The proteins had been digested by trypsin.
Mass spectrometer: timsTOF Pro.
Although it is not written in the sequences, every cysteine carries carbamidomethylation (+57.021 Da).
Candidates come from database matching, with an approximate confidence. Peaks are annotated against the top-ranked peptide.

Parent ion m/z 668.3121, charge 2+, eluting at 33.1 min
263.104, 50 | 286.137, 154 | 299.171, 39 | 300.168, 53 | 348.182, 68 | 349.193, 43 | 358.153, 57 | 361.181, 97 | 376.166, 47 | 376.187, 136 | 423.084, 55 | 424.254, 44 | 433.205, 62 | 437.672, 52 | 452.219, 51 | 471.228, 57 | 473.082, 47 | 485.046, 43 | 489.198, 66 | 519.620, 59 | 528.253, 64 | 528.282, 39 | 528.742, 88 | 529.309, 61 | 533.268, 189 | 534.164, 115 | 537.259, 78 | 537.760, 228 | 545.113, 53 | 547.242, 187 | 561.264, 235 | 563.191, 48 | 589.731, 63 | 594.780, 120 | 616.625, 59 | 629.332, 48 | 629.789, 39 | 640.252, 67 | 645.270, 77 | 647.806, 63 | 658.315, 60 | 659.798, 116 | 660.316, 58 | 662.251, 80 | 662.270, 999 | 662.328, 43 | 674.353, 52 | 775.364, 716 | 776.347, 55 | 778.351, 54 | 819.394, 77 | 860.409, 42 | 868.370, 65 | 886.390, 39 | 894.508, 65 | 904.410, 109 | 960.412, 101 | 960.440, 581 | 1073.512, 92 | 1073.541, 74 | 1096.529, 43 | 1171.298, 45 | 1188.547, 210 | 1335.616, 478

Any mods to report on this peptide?
No.

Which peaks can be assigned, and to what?
b2 263.10
internal DLG 286.14
internal LGQ 299.17
y3 361.18
b3 376.19
b4 433.21
y8²⁺ 452.22
y10-H2O²⁺ 528.25
y10-NH3²⁺ 528.74
a5 533.27
y10²⁺ 537.26
y5 547.24
b5 561.26
b11²⁺ 594.78
precursor-NH3²⁺ 659.80
y6 662.27
b6 674.35
y7 775.36
b8 860.41
y8-NH3 886.39
y9 960.44
y10 1073.51
b11 1188.55
precursor 1335.62

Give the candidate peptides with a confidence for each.
FDLGQIDADGRE
Probability correct: 99%

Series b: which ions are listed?
b2, b3, b4, b5, b6, b8 and b11.

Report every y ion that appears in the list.
y3, y5, y6, y7, y8, y9 and y10.

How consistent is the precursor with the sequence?
m/z (calc) = 668.3124; error = -0.5 ppm.

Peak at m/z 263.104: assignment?
Assignment for m/z 263.104: b2, i.e. the first 2 residues (FD), charge 1+.